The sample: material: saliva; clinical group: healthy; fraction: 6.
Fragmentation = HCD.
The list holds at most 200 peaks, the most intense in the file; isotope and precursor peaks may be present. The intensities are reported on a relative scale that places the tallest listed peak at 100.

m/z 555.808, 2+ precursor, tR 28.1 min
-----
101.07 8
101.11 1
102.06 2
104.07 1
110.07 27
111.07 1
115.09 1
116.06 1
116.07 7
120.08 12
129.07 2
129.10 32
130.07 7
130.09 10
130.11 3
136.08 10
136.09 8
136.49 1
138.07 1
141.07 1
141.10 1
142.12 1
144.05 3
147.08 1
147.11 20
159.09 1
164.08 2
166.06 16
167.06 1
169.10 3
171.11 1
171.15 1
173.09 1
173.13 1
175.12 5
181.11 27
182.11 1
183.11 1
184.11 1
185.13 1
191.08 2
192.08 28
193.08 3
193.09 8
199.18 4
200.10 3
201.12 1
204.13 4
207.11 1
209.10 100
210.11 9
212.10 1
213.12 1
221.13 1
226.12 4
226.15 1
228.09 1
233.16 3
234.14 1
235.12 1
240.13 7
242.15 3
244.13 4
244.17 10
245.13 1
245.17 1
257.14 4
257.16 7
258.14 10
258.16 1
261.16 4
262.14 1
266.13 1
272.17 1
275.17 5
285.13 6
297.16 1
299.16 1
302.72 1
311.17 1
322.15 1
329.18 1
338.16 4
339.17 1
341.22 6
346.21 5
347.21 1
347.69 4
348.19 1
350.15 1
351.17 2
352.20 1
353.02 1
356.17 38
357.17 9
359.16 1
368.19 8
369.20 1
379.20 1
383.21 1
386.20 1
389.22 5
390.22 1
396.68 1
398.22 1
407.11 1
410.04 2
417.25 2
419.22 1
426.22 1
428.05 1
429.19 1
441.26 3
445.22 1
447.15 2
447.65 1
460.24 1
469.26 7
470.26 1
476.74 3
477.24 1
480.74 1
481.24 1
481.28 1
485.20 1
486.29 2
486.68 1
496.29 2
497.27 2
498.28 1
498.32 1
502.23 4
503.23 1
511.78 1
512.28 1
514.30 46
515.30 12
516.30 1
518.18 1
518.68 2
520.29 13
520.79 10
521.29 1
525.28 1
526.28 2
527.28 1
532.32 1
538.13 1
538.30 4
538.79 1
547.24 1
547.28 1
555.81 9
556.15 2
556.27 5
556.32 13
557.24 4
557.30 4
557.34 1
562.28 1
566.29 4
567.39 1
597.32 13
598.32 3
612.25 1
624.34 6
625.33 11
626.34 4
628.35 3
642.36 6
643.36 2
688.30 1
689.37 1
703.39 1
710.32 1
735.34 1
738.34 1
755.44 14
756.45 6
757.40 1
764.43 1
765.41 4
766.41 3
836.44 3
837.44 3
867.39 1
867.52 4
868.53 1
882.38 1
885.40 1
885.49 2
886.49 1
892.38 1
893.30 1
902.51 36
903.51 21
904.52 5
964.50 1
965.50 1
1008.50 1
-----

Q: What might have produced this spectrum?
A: AHFIQPAAQK
Confidence: almost certain, 99%

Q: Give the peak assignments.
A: 147.11 y1, 275.17 y2, 346.21 y3, 417.25 y4, 514.30 y5, 642.36 y6, 755.44 y7, 902.51 y8, 520.29 y9²⁺, 209.10 b2, 356.17 b3, 469.26 b4, 597.32 b5, 299.16 b5²⁺, 347.69 b6²⁺, 765.41 b7, 383.21 b7²⁺, 836.44 b8, 964.50 b9, 129.10 y1-H2O, 130.09 y1-NH3, 257.16 y2-H2O, 258.14 y2-NH3, 329.18 y3-NH3, 497.27 y5-NH3, 625.33 y6-NH3, 885.49 y8-NH3, 511.78 y9-NH3²⁺, 338.16 b3-H2O, 181.11 a2, 441.26 a4, 555.81 p²⁺, 141.10 PA-CO internal, 169.10 PA internal, 200.10 AQ internal, 226.12 QP internal, 240.13 PAA internal, 242.15 IQ internal, 257.14 HF-CO internal, 285.13 HF internal, 297.16 QPA internal, 368.19 QPAA internal, 389.22 FIQ internal, 398.22 HFI internal, 526.28 HFIQ internal, 101.07 Imm-Q, 101.11 Imm-K, 110.07 Imm-H, 120.08 Imm-F, 111.07 Imm-H 13C, 130.11 y1-H2O 13C, 182.11 a2 13C, 210.11 b2 13C, 339.17 b3-H2O 13C, 347.21 y3 13C, 348.19 b6²⁺ 13C, 357.17 b3 13C, 369.20 QPAA internal 13C, 390.22 FIQ internal 13C, 470.26 b4 13C, 498.28 y5-NH3 13C, 512.28 y9-NH3²⁺ 13C, 515.30 y5 13C, 516.30 y5 13C2, 520.79 y9²⁺ 13C, 521.29 y9²⁺ 13C2, 598.32 b5 13C, 626.34 y6-NH3 13C, 643.36 y6 13C, 756.45 y7 13C, 766.41 b7 13C, 837.44 b8 13C, 886.49 y8-NH3 13C, 903.51 y8 13C, 904.52 y8 13C2